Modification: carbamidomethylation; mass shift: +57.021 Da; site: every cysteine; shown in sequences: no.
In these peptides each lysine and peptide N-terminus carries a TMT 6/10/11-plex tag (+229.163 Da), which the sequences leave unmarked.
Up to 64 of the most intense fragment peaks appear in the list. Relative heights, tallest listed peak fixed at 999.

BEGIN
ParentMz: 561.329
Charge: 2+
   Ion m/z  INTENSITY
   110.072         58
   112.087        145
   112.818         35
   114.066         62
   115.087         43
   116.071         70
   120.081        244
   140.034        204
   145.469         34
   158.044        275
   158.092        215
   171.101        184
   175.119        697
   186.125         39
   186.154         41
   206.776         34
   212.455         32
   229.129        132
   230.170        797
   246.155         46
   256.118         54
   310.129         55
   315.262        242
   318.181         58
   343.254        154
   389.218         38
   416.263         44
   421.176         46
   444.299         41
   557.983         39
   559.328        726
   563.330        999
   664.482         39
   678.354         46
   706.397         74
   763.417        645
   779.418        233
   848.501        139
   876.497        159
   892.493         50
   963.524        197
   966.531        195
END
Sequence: ITDFGLAR, 99%
Mods: only the fixed ones | Elemental formula: C48[13C]4H85N12[15N]O14 | Theoretical neutral mass: 1120.6443 Da | Share of listed intensity explained: 72% | Backbone bonds with an ion: 7 of 7 | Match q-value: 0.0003 | Order not fixed by the main ion series: none
Assignments: 112.087 Imm-R-NH3, 120.081 Imm-F, 158.092 y1-NH3, 175.119 y1, 229.129 y2-NH3, 230.170 tag ion, 246.155 y2, 315.262 a1, 318.181 int. FGL, 343.254 b1, 389.218 int. FGLA, 416.263 y4, 444.299 b2, 559.328 b3, 563.330 y5, 678.354 y6, 706.397 b4, 763.417 b5, 876.497 b6

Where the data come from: The origin of the sample is Homo sapiens. Recorded for this sample: material: lysate mix of HEK293, K-562, HepG2 cells and placenta; method: kinobeads pull-down, TMT labelled. Protease used: trypsin.